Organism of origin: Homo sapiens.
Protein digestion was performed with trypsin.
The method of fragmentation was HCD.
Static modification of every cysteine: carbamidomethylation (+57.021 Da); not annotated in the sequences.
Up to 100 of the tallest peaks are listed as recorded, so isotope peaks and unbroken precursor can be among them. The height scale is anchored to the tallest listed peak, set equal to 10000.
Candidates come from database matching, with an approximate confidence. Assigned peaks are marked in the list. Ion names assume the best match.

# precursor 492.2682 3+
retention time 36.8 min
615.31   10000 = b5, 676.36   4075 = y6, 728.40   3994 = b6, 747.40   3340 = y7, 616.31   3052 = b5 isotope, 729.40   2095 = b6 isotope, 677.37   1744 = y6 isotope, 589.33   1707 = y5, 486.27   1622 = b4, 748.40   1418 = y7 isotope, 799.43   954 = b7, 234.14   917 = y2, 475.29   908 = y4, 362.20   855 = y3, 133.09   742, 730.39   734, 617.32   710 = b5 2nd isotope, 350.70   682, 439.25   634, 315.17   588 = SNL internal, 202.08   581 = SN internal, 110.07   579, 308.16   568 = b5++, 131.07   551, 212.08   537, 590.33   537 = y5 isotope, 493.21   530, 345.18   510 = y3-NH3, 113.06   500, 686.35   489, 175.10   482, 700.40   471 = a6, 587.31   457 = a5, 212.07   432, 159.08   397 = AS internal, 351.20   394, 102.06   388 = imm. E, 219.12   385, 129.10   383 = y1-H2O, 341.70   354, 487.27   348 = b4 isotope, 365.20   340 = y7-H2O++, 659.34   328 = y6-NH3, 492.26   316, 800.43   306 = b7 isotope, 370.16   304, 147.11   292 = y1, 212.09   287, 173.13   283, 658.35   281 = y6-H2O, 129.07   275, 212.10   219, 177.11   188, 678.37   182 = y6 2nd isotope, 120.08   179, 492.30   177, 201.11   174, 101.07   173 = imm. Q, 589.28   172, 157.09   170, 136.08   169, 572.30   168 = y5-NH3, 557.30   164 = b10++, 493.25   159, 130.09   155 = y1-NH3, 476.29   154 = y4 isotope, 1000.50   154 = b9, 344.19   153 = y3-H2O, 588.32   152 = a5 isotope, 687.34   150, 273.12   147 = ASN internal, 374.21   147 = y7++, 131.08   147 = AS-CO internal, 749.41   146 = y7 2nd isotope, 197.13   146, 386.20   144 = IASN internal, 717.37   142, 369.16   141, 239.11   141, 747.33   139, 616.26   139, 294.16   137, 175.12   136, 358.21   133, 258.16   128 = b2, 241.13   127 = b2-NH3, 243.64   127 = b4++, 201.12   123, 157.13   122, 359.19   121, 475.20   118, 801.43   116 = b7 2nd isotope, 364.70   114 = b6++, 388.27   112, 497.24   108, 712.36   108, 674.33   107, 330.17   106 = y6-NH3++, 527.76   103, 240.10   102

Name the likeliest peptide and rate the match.
TRIDEIASNLQSK
Estimated probability: 99%
Alternatives: n/a

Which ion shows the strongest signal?
Identity of m/z 615.31: b5 - the first 5 residues (TRIDE), charge 1+.